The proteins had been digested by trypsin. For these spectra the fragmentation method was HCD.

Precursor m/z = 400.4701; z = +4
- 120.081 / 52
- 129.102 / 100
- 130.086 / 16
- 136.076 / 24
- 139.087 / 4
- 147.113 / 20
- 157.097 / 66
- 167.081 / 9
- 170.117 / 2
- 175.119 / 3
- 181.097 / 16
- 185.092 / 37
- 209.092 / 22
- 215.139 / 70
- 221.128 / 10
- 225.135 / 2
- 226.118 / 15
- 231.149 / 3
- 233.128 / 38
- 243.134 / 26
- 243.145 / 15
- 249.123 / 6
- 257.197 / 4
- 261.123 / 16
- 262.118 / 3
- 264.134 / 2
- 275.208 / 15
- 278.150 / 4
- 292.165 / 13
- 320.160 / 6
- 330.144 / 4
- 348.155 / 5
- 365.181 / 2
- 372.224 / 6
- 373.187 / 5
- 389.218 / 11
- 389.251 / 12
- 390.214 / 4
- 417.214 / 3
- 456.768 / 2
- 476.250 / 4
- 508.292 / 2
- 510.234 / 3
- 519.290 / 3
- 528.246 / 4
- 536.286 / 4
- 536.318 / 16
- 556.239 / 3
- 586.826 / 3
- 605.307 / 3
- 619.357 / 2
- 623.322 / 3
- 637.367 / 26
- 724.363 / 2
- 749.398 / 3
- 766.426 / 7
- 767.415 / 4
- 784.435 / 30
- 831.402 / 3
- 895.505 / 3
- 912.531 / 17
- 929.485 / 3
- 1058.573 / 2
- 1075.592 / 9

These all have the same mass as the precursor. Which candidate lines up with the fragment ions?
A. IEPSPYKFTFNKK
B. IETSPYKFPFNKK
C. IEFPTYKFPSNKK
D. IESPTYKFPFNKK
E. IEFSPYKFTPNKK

The answer is IEPSPYKFTFNKK, option A. The b and y ions that match come to 11 for A, 6 for B, 4 for C, 6 for D and 4 for E.

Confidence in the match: high
Marked peaks: imm F (120.081), y1-H2O (129.102), y1-NH3 (130.086), imm Y (136.076), y1 (147.113), PS-CO internal (157.097), PS-H2O internal (167.081), PS internal (185.092), a2 (215.139), FT-CO internal (221.128), PY-CO internal (233.128), b2 (243.134), NK internal (243.145), FT internal (249.123), y2-H2O (257.197), PY internal (261.123), FN internal (262.118), y2 (275.208), YK internal (292.165), SPY-H2O internal (330.144), SPY internal (348.155), y3-NH3 (372.224), PYK internal (389.218), y3 (389.251), FNK internal (390.214), y7^2 (456.768), SPYK internal (476.250), FTFN internal (510.234), y4-NH3 (519.290), PYKF internal (536.286), y4 (536.318), y9^2 (586.826), y5-H2O (619.357), y5 (637.367), y6-H2O (766.426), y6-NH3 (767.415), y6 (784.435), y7-NH3 (895.505), y7 (912.531), y8-NH3 (1058.573), y8 (1075.592)